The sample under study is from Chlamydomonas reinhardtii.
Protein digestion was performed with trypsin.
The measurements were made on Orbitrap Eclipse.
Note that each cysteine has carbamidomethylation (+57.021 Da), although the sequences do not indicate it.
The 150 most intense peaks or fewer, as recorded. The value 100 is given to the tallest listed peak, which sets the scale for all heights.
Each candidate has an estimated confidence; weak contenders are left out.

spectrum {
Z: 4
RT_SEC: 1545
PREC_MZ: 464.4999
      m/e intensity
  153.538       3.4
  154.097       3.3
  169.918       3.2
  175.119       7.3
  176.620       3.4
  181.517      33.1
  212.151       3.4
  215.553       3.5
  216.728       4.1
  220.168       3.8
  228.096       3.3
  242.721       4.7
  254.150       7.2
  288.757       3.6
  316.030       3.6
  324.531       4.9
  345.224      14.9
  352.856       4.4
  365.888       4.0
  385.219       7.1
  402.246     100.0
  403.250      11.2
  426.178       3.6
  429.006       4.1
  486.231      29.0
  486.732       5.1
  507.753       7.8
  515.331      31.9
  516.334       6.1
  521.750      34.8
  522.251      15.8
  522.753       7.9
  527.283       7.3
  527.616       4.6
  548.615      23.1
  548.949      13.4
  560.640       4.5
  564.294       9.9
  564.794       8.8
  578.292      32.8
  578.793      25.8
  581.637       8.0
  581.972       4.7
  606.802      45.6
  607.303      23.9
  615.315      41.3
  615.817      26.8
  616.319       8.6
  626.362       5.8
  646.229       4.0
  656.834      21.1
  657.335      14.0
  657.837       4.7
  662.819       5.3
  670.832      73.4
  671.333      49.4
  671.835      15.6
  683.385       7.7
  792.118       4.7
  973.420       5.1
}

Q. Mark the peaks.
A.
175.119 y1+
345.224 y3+
402.246 y4+
515.331 y5+
486.231 b8++
521.750 b9++
578.292 b10++
606.802 b11++
670.832 b12++
385.219 y4-NH3+
626.362 y6-NH3+
683.385 y7-NH3+
403.250 y4+ isotope
486.732 b8++ isotope
516.334 y5+ isotope
522.251 b9++ isotope
522.753 b9++ 2nd isotope
578.793 b10++ isotope
607.303 b11++ isotope
671.333 b12++ isotope
671.835 b12++ 2nd isotope

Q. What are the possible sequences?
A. {"AAREEREEALGQLGGLR": 0.99}